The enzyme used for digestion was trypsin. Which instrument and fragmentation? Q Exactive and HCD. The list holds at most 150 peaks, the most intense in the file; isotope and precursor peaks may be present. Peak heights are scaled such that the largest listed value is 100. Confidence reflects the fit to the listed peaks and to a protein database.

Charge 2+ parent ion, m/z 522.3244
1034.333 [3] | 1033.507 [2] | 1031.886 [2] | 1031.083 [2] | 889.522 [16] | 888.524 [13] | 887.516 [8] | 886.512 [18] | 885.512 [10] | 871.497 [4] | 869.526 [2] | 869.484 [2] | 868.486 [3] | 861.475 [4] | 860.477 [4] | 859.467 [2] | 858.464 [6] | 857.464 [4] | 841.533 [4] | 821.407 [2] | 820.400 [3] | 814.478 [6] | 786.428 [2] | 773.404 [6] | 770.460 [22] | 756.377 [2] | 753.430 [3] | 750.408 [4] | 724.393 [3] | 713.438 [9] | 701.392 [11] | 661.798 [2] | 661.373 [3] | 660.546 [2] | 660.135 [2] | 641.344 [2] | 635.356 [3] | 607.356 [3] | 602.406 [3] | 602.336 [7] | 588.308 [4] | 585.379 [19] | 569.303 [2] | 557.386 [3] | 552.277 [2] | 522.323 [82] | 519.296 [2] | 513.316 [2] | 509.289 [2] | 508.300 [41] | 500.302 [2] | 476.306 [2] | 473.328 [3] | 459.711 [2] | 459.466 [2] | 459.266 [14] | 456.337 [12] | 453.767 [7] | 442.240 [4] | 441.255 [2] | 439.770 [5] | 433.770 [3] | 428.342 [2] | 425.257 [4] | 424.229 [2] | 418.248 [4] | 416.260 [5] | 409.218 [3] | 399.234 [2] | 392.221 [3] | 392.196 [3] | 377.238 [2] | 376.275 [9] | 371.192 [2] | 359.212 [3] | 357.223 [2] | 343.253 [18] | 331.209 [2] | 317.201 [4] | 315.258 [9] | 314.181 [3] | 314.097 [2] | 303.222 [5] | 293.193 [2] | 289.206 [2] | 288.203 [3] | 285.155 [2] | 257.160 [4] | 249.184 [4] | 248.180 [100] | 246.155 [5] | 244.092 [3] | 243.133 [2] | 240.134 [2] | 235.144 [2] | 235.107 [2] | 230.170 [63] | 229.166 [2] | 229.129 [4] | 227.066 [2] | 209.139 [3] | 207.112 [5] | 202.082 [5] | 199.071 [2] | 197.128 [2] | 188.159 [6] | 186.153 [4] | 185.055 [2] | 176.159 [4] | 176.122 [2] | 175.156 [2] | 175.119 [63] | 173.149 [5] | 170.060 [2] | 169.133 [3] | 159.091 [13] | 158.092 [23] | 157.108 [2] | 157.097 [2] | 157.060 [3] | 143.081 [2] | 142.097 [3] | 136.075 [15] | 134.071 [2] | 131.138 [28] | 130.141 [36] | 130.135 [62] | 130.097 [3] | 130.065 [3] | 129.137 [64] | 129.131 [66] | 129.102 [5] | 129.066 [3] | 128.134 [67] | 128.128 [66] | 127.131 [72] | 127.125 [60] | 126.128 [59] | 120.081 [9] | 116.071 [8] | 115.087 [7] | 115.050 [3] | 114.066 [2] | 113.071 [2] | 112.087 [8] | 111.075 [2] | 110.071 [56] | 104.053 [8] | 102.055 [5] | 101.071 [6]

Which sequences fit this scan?
(+229.16)-LLEQGVR
Confidence: 99%
Next best: none close

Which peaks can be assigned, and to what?
522.323: p 2+, 127.131: reporter ion, 128.134: reporter ion, 129.131: reporter ion, 128.128: reporter ion, 129.137: reporter ion, 175.119: y1, 230.170: tag ion, 130.135: reporter ion, 127.125: reporter ion, 126.128: reporter ion, 130.141: reporter ion, 131.138: reporter ion, 158.092: y1-NH3, 770.460: b5, 585.379: b3, 343.253: b1, 459.266: y4, 456.337: b2, 701.392: y6, 315.258: a1, 713.438: b4, 112.087: imm(R-NH3), 101.071: imm(Q), 102.055: imm(E), 442.240: y4-NH3, 588.308: y5, 841.533: a6, 257.160: y2-NH3, 314.181: y3-NH3, 557.386: a3, 753.430: b5-NH3, 331.209: y3, 869.526: b6, 441.255: y4-H2O, 157.108: y1-H2O, 176.122: y1 isotope, 285.155: int(QGV), 428.342: a2, 513.316: p-H2O 2+, 371.192: int(LEQ)